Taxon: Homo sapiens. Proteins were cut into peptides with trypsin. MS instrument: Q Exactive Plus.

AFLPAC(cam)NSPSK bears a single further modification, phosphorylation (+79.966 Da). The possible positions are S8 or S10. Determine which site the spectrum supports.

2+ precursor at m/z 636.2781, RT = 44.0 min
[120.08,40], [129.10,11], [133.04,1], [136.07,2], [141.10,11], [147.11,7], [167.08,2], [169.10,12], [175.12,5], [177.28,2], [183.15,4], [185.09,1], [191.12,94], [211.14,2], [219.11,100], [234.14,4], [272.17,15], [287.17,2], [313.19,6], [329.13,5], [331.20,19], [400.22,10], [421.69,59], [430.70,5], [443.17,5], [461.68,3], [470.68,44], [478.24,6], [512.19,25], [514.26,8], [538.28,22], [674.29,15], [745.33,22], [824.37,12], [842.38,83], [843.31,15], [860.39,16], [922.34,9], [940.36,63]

Assigned site S8: AFLPAC(cam)NS(ph)PSK. ion(s): y2 at 234.14 and y3 at 331.20 | fits: S8 | does not fit: S10.

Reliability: very high
Peak labels:
120.08,F immonium
129.10,y1-H2O
133.04,C(cam) immonium
141.10,internal-PA-CO
147.11,y1
167.08,internal-PS-H2O
169.10,internal-PA
183.15,internal-LP-CO
185.09,internal-PS
191.12,a2
211.14,internal-LP
219.11,b2
234.14,y2
313.19,y3-H2O
329.13,internal-PAC(cam)
331.20,y3
400.22,y4-H3PO4
421.69,y8-H3PO4^2
443.17,internal-PAC(cam)N
461.68,y8-H2O^2
470.68,y8^2
478.24,y9-H3PO4^2
514.26,y5-H3PO4
674.29,y6-H3PO4
745.33,y7-H3PO4
842.38,y8-H3PO4
843.31,y7
922.34,y8-H2O
940.36,y8